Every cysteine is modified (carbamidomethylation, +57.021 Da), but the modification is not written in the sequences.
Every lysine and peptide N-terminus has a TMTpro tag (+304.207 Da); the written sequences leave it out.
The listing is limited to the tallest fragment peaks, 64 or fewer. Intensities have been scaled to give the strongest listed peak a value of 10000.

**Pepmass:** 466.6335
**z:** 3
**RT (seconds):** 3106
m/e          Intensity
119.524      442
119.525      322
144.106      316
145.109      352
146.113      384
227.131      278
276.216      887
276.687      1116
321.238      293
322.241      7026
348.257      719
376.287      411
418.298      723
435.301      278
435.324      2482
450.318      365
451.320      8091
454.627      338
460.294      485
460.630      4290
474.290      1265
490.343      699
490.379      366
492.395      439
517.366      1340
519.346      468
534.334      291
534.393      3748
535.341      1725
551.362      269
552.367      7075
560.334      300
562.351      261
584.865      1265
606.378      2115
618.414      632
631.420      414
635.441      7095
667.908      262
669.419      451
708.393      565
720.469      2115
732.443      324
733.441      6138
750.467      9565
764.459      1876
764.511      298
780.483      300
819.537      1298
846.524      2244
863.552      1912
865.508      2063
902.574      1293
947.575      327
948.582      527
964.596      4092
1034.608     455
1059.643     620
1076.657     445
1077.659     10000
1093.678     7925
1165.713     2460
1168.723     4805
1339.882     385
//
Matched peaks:
451.32: y1
552.37: y2
276.69: y2++
780.48: y4
435.30: z1
764.46: z4
865.51: z5
418.30: b1
517.37: b2
618.41: b3
733.44: b4
846.52: b5
947.58: b6
435.32: c1
534.39: c2
635.44: c3
750.47: c4
863.55: c5
964.60: c6
535.34: y2-NH3
460.63: p-H2O+++
Assignment: LVTDLTK - 98%
Modified residues: only the fixed ones; Formula: C51[13C]14H114N10[15N]4O18; Error: +0.0 ppm; Explained intensity: 55%; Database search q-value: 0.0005; Observed mass: 1396.879 Da

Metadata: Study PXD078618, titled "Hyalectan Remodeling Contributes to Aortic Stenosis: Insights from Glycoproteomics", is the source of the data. Material from Homo sapiens was analysed. Sample conditions: material: aortic valve leaflet; extract: guanidine HCl extract, glycopeptide enriched (HILIC-Z); multiplexed groups: control valve, noncalcified and calcified regions of diseased valve, pooled reference. Proteins were cut into peptides with trypsin. Note that the data were acquired on Orbitrap Ascend with EThcD fragmentation.